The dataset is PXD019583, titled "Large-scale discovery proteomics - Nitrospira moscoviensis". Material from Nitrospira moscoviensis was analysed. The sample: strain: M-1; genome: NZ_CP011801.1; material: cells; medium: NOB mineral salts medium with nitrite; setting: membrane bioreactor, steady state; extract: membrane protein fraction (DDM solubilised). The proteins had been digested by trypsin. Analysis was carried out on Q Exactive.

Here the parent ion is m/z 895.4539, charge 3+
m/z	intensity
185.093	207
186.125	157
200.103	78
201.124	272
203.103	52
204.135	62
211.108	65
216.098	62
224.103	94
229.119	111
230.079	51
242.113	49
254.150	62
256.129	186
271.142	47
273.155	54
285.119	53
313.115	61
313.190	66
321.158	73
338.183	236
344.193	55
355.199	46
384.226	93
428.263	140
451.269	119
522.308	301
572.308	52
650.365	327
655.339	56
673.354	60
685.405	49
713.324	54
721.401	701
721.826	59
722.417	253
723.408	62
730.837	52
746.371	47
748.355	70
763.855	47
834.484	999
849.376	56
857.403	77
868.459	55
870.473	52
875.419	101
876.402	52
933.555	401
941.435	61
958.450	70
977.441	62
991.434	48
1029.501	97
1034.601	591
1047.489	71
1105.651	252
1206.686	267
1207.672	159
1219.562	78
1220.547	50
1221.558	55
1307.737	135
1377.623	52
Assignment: EVASK(cam)TSDTAGDGTTTATVLAQAIYR (prob. 65%)
Peak labels:
| m/z | ion |
|---|---|
| 185.09 | int. TT-18 |
| 200.10 | int. AQ |
| 201.12 | a2 |
| 203.10 | int. TT |
| 211.11 | b2-18 |
| 229.12 | b2 |
| 230.08 | int. GDG |
| 271.14 | int. AQA |
| 273.16 | int. SK(cam) |
| 313.19 | int. LAQ |
| 321.16 | y2-17 |
| 338.18 | y2 |
| 344.19 | int. ASK(cam) |
| 384.23 | int. LAQA |
| 451.27 | y3 |
| 522.31 | y4 |
| 572.31 | b5 |
| 650.37 | y5 |
| 655.34 | b6-18 |
| 673.35 | b6 |
| 721.40 | y6 |
| 730.84 | b15-18^2+ |
| 834.48 | y7 |
| 857.40 | b8-18 |
| 875.42 | b8 |
| 876.40 | b18^2+ |
| 933.56 | y8 |
| 958.45 | b9-18 |
| 1029.50 | b10-18 |
| 1034.60 | y9 |
| 1047.49 | b10 |
| 1105.65 | y10 |
| 1206.69 | y11 |
| 1219.56 | b12 |
| 1307.74 | y12 |
| 1377.62 | b14 |